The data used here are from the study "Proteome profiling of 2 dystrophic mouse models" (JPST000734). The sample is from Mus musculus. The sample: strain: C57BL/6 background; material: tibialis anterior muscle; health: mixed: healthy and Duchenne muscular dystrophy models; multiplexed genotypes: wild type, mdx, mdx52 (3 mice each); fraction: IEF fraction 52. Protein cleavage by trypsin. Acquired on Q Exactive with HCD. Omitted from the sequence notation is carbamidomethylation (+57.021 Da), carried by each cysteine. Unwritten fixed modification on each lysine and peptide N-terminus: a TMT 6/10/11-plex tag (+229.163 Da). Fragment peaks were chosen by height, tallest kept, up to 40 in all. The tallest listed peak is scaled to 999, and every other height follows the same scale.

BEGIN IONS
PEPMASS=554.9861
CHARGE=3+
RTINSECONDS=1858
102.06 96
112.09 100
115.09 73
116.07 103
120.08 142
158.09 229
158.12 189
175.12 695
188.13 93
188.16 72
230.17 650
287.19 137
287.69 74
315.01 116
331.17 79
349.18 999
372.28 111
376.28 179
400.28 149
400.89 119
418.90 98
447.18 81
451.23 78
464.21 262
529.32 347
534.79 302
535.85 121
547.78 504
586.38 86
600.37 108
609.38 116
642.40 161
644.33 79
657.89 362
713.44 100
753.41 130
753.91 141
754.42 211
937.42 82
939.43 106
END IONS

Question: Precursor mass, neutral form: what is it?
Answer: M = (m/z − 1.00728) × 3 = 1661.936 Da.

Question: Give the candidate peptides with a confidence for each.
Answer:
  GIEIAKEN[+0.9840]SSR (near certain, 99%)

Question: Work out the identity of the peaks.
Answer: [(175.12, "y1"), (349.18, "y3"), (464.21, "y4"), (287.19, "b1"), (400.28, "b2"), (529.32, "b3"), (642.40, "b4"), (713.44, "b5"), (535.85, "b6 2+"), (600.37, "b7 2+"), (657.89, "b8 2+"), (158.09, "y1-NH3"), (331.17, "y3-H2O"), (447.18, "y4-NH3"), (372.28, "a2"), (102.06, "E immonium"), (112.09, "R-NH3 immonium"), (230.17, "tag ion")]

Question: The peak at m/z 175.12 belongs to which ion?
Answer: The signal at m/z 175.12 corresponds to y1, namely the last residue (R), charge 1+.

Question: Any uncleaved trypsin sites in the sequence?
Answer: Count: 1. Location: after K6.

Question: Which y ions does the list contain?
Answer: y1, y3 and y4.